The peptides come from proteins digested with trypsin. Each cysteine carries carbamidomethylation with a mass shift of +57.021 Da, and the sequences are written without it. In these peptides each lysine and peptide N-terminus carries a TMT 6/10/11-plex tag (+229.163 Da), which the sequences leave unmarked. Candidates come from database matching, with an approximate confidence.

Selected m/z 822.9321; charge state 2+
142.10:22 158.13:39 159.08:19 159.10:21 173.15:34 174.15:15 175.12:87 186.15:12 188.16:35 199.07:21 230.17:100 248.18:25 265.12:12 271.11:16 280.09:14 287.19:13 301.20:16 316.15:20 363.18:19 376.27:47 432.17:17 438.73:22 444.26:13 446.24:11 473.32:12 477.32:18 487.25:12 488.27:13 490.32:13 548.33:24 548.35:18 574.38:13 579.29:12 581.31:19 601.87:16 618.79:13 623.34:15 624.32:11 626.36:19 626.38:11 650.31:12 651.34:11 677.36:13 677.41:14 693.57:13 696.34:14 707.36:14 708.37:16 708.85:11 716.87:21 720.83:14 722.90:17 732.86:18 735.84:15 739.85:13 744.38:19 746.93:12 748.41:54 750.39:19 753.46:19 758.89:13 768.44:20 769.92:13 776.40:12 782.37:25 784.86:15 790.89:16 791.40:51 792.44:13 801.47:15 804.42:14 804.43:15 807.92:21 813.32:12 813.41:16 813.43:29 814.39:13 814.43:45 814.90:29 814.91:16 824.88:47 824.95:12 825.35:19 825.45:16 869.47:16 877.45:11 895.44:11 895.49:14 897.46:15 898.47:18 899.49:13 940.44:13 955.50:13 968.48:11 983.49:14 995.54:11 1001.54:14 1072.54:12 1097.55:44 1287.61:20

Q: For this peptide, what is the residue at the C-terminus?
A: Lysine (K).

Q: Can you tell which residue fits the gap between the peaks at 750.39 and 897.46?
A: It works out to 147.07, which fits phenylalanine (F) (residue mass 147.07).

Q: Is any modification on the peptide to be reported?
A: Modifications to report: none.

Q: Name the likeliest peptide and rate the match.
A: GSNYVFAEGDK 99%

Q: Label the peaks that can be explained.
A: 230.17 (whole tag), 287.19 (b1), 376.27 (y1), 488.27 (b3), 548.33 (y3), 651.34 (b4), 677.36 (y4), 748.41 (y5), 750.39 (b5), 814.43 (precursor-17^2), 877.45 (y6-18), 895.49 (y6), 897.46 (b6), 1097.55 (b8)

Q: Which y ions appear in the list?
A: y1, y3, y4, y5 and y6.

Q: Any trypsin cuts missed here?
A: Missed sites: 0.

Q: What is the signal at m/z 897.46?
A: Assignment for m/z 897.46: b6, i.e. the first 6 residues (GSNYVF), charge 1+.